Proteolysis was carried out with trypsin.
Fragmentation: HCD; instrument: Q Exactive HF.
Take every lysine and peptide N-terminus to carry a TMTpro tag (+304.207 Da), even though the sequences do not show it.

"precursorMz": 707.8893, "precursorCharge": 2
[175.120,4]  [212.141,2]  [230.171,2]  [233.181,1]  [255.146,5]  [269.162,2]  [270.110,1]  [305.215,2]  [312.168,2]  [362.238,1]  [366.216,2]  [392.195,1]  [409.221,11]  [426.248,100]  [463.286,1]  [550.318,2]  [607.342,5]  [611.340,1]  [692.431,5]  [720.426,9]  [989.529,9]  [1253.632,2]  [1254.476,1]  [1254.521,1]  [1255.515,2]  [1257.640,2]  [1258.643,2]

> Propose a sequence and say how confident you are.
GTSGLPGDPGPR (0.99)

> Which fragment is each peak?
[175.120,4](y_1)  [212.141,2](?)  [230.171,2](?)  [233.181,1](?)  [255.146,5](y_2-NH3)  [269.162,2](?)  [270.110,1](internal PGD)  [305.215,2](tag ion)  [312.168,2](y_3-NH3)  [362.238,1](b_1)  [366.216,2](?)  [392.195,1](?)  [409.221,11](y_4-NH3)  [426.248,100](y_4)  [463.286,1](b_2)  [550.318,2](b_3)  [607.342,5](b_4)  [611.340,1](?)  [692.431,5](a_5)  [720.426,9](b_5)  [989.529,9](b_8)  [1253.632,2](?)  [1254.476,1](?)  [1254.521,1](?)  [1255.515,2](?)  [1257.640,2](?)  [1258.643,2](?)

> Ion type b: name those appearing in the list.
b1, b2, b3, b4, b5 and b8.

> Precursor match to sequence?
Theoretical m/z 707.8841; mass error +7.3 ppm.

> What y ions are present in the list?
y1 and y4.